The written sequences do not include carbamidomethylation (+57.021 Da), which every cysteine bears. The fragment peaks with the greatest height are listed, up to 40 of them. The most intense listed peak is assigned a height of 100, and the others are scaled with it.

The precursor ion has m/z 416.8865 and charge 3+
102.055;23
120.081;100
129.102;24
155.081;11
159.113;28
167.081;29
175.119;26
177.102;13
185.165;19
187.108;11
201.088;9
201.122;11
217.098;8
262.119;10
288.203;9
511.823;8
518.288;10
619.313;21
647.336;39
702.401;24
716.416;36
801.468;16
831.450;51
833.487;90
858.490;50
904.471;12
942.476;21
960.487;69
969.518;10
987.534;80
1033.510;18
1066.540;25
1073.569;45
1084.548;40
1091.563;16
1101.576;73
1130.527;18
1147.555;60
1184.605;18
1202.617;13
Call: FNEGVSNAVRR
Match probability: 99%
Modifications: none
Elemental formula: C52H85N19O17
Monoisotopic mass: 1247.6371 Da
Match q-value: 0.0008
Precursor neutral mass: 1247.638 Da
Peak identities: 102.06 Imm-E | 120.08 Imm-F | 175.12 y1 | 262.12 b2 | 702.40 y6 | 801.47 y7 | 858.49 y8 | 969.52 y9-18 | 987.53 y9 | 1084.55 y10-17 | 1101.58 y10

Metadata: Derived from Homo sapiens. Conditions of this sample: strain: HCT116; material: cells; treatment: DSP crosslinking; extract: immunoprecipitation, on-bead tryptic digest. Proteins were digested with trypsin. Mass spectrometer used: Q Exactive Plus. These are deconvoluted peaks, so an ion of higher charge, the precursor included, can appear at its 1+ m/z.